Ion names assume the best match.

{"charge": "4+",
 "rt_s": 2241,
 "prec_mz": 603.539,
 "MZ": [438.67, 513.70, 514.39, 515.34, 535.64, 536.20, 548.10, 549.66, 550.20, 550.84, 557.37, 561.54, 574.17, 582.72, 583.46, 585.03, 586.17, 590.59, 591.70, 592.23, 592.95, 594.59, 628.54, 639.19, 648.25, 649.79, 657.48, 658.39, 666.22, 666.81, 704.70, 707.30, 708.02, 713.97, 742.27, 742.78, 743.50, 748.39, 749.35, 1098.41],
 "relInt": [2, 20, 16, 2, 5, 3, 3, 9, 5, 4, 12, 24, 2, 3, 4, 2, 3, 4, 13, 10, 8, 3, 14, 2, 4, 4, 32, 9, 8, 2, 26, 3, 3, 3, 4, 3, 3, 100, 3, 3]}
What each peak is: y10(2+) = 513.70, b9(2+) = 549.66, y11(2+) = 557.37, y5 = 561.54, y12-H2O(2+) = 591.70, b11(2+) = 649.79, y13(2+) = 657.48, y14(2+) = 713.97, b9 = 1098.41
Interpretation: YQKEEFCGLLSSPTGPLSSCHK, 0.90
PTMs: none
Bonds covered: 5 of 21
From protein: IgGFc-binding protein (FCGBP, Q9Y6R7)
Taxon: Homo sapiens
Measured neutral mass: 2410.127 Da

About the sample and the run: The analysed material came from Homo sapiens. Digest: trypsin. Spectrometer: LTQ Orbitrap Velos. MS2 resolution: low (0.5 m/z tolerance).